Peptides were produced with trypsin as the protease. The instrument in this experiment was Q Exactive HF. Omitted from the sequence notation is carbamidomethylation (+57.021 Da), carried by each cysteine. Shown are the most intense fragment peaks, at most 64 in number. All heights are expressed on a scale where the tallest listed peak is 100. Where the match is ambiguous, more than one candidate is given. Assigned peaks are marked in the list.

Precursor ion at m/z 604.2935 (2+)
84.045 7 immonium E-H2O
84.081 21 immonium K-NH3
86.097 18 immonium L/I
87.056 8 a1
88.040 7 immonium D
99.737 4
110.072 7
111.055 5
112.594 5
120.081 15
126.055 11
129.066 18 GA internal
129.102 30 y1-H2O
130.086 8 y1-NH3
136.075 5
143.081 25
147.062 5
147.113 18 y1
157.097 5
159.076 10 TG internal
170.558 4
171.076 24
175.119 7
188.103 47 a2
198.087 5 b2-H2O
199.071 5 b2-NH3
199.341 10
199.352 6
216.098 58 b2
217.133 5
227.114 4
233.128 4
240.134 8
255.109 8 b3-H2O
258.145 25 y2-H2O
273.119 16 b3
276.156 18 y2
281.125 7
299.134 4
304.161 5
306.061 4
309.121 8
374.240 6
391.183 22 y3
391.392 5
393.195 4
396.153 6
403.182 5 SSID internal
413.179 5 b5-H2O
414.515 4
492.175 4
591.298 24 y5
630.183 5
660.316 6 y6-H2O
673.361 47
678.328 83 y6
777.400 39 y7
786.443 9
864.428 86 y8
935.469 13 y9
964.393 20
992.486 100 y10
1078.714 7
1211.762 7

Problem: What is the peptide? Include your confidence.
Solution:
1. NTGASVSSIDEK (high, 99%)

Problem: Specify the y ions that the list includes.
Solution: y1, y2, y3, y5, y6, y7, y8, y9 and y10.

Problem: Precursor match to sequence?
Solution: The computed m/z is 604.2937; the error is therefore -0.3 ppm.

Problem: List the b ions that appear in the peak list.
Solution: b2 and b3.

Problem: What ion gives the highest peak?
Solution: For m/z 992.486, the assignment is y10: the last 10 residues (GASVSSIDEK), charge 1+.